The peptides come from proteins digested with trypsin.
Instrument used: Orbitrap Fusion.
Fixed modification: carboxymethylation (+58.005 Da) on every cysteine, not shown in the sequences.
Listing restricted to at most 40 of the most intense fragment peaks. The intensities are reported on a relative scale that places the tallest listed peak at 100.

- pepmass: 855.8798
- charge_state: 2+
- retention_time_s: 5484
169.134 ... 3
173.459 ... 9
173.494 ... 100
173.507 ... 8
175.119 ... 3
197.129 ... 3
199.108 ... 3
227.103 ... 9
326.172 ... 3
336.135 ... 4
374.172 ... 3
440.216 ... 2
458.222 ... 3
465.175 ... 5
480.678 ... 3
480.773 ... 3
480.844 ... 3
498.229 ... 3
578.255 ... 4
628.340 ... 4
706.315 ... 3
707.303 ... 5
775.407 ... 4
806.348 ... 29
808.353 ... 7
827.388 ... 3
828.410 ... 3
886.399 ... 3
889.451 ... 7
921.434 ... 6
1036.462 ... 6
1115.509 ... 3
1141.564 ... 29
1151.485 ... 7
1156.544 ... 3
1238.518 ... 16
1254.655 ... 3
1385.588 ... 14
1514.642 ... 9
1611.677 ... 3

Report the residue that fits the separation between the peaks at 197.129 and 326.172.
Observed difference: 129.043. Matching residue: glutamate (E). Residue mass: 129.043.

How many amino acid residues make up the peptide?
The peptide is 14 residues long.

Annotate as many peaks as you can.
{"y1": 175.119, "y2": 336.135, "y3": 465.175, "y4": 578.255, "y5": 707.303, "y6": 808.353, "y7": 921.434, "y8": 1036.462, "y9": 1151.485, "y10": 1238.518, "y11": 1385.588, "y12": 1514.642, "y13": 1611.677, "y13++": 806.348, "b2": 197.129, "b3": 326.172, "a2": 169.134, "int(PEF)": 374.172}

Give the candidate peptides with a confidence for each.
VPEFSDDLTELECR [almost certain, 99%]

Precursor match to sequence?
Theoretical m/z 855.8800; mass error -0.2 ppm.

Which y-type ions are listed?
y1, y2, y3, y4, y5, y6, y7, y8, y9, y10, y11, y12 and y13.

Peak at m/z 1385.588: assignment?
For m/z 1385.588, the assignment is y11: the last 11 residues (FSDDLTELECR), charge 1+.

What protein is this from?
Prostaglandin F2 receptor negative regulator (A0A8D1GPE4), residues 417 to 430; it is shared, with other genes numbering 18.